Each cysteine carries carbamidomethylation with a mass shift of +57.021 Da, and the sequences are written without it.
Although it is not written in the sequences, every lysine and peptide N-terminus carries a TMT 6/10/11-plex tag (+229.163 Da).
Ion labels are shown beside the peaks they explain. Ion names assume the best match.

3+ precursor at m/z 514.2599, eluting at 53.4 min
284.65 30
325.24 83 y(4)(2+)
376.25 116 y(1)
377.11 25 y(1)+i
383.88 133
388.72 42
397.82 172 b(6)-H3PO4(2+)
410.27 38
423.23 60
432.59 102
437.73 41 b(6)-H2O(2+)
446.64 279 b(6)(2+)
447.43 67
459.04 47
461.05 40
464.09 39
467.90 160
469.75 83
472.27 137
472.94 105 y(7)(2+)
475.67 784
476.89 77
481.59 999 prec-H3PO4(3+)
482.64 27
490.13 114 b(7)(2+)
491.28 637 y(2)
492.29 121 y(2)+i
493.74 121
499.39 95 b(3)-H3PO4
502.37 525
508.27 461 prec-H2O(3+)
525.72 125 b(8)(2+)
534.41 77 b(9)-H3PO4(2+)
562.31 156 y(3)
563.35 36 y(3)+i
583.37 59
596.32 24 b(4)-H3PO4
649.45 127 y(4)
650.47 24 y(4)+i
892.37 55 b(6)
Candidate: EAS[+79.9663]PPTSADK [confident]
Formula: C57[13C]8H108N13[15N]2O25P; Precursor mass error: -0.6 ppm; Matched intensity: 60%; Bond coverage: 5 of 9; Precursor neutral mass: 1539.758 Da; Order not fixed by the main ion series: E1-S3, P4-T6

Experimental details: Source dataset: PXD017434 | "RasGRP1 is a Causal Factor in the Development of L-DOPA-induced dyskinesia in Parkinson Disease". Sample origin: Mus musculus. Striatum lysed in RIPA, acetone precipitated, reduced/alkylated, trypsin digested, TMT labelled and pooled; phosphopeptides enriched with Fe-NTA; nanoLC on PepMap C18 (240 min gradient), Orbitrap Fusion SPS-MS3. Experimental condition: material: striatum; treatment: L-DOPA; extract: phosphopeptide enrichment (Fe-NTA). Proteolysis: trypsin. Peptides were fragmented with CID and the spectra were recorded on Orbitrap Fusion. MS2 resolution: low (0.5 m/z tolerance).